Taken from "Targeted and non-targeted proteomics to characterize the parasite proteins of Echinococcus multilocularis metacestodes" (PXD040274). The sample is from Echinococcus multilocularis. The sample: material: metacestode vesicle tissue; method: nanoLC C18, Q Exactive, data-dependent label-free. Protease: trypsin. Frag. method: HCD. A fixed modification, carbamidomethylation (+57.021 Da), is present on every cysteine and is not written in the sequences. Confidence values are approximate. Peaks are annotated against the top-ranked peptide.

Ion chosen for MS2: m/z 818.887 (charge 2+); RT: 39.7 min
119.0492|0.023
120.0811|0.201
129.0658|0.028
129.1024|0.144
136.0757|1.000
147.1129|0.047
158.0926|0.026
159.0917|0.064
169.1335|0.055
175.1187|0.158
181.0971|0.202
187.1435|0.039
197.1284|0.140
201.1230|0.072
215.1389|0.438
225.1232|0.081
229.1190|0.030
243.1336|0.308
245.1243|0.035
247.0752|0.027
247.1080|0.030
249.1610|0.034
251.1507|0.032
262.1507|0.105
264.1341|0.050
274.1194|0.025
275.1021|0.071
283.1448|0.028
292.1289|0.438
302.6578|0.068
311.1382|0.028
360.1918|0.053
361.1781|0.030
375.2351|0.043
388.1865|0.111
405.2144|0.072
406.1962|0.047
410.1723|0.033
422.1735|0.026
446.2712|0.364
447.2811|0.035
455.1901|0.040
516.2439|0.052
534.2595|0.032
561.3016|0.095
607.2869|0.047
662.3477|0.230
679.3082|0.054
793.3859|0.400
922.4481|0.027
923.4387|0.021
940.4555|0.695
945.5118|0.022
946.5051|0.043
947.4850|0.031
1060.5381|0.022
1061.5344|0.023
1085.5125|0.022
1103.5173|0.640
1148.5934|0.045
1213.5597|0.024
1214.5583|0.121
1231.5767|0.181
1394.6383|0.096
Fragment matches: y1 (175.1187) | y2 (262.1507) | y3 (375.2351) | y4 (446.2712) | y5 (561.3016) | y6 (662.3477) | y7 (793.3859) | y8 (940.4555) | y9 (1103.5173) | y10 (1231.5767) | y11 (1394.6383) | b2 (243.1336) | b3 (406.1962) | b4 (534.2595) | y1-NH3 (158.0926) | y2-NH3 (245.1243) | y8-H2O (922.4481) | y9-H2O (1085.5125) | y10-H2O (1213.5597) | y10-NH3 (1214.5583) | y10-H2O 2+ (607.2869) | b2-H2O (225.1232) | b3-H2O (388.1865) | b4-H2O (516.2439) | b5-H2O (679.3082) | a2 (215.1389) | IS internal (201.1230) | YQ-CO internal (264.1341) | YF-CO internal (283.1448) | YQ internal (292.1289) | YF internal (311.1382) | LYQ internal (405.2144) | YQY internal (455.1901) | imm(F) (120.0811) | imm(Y) (136.0757)
Ranked matches:
1. ELYQYFMTDAISR [near certain, 99%]
Modified residues: none; Molecular formula: C74H109N17O23S; Bonds covered: 11 of 12; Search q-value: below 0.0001; Protein: NADH-ubiquinone oxidoreductase 75 kDa subunit, mitochondrial (EmuJ_001075900, A0A068YLU2); Location: 729-741; Organism: Echinococcus multilocularis; Order not shown by the fragments: E1-L2